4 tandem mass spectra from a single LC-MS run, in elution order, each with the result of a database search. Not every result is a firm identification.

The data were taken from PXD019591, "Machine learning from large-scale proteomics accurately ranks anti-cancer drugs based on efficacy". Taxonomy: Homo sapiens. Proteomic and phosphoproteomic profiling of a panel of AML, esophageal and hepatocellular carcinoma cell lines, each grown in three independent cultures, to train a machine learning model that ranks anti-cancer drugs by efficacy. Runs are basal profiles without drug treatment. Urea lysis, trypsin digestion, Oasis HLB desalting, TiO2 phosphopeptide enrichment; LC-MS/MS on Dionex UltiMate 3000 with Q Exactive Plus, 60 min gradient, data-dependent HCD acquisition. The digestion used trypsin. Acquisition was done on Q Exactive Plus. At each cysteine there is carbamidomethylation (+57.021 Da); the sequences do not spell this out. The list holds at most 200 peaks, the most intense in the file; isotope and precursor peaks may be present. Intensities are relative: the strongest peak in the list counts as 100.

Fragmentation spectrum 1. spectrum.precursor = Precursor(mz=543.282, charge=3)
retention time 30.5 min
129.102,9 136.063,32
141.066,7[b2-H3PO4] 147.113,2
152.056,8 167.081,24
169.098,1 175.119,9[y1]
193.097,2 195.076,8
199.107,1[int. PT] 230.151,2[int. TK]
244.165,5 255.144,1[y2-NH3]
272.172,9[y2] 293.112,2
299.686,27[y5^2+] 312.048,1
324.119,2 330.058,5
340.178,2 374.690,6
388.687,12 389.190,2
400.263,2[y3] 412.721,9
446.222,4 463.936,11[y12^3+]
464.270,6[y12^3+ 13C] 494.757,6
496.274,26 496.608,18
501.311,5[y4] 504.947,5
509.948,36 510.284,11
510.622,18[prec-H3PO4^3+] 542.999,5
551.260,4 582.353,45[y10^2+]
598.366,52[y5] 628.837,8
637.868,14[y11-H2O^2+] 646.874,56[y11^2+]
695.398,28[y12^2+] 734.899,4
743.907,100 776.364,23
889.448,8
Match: AS[+79.9663]PEARPQIPTKPR
Conf.: confident
Also possible: none
Molecular formula: C67H115N22O23P
Cleavages seen: 8 of 13
Order not fixed by the main ion series: A1-S2, A5-I9

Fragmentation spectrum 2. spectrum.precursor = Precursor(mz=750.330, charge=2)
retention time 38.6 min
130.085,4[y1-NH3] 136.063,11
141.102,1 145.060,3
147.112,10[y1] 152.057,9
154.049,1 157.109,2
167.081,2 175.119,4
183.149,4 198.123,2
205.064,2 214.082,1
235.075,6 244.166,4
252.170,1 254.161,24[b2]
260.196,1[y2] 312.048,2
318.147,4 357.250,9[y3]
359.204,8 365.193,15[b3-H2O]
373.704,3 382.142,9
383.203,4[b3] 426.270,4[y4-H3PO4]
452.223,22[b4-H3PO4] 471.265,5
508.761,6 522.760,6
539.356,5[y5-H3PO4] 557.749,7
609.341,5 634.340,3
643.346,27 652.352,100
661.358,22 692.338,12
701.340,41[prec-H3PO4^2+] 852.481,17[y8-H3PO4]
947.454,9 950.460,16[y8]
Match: RPES[+79.9663]PSEIS[+79.9663]PIK
Conf.: confident
Also possible: none
Molecular formula: C58H100N16O26P2
Cleavages seen: 6 of 11
Order not fixed by the main ion series: R1-P2, P5-S9

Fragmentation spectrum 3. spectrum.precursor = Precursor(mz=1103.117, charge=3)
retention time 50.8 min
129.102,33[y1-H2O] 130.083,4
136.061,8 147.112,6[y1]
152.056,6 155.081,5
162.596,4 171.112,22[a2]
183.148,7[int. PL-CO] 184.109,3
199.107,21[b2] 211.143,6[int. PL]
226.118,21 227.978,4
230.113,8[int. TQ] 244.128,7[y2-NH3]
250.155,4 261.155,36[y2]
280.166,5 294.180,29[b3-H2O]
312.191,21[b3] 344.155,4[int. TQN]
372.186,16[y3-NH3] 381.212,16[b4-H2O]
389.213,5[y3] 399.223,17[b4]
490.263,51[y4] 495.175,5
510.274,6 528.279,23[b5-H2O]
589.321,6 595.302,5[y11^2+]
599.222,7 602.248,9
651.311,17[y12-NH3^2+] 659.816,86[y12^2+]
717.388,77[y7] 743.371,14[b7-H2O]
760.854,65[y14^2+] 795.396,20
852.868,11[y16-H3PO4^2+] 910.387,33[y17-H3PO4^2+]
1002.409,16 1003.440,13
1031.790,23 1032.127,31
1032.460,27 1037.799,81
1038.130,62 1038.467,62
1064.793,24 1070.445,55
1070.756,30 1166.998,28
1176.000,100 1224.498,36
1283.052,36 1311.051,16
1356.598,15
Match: TPLSFTNPLHS[+79.9663]DDS[+79.9663]DSDERNSDGAVTQNK
Conf.: likely
Also possible: TPLSFTNPLHS[+79.9663]DDSDS[+79.9663]DERNSDGAVTQNK (unlikely)

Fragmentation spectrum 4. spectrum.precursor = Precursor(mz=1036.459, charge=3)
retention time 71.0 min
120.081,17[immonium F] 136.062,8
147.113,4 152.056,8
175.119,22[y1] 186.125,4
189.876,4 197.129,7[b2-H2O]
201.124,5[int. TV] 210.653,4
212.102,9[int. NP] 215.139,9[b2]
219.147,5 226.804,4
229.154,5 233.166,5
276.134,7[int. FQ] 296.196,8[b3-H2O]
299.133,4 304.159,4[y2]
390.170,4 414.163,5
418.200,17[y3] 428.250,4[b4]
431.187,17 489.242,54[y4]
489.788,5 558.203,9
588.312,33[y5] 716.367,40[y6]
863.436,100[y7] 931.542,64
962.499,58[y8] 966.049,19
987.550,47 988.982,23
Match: ITVNPDS[+79.9663]EELFSDNENNFVFQVANER
Conf.: possible
Also possible: ITVNPDSEELFS[+79.9663]DNENNFVFQVANER (possible)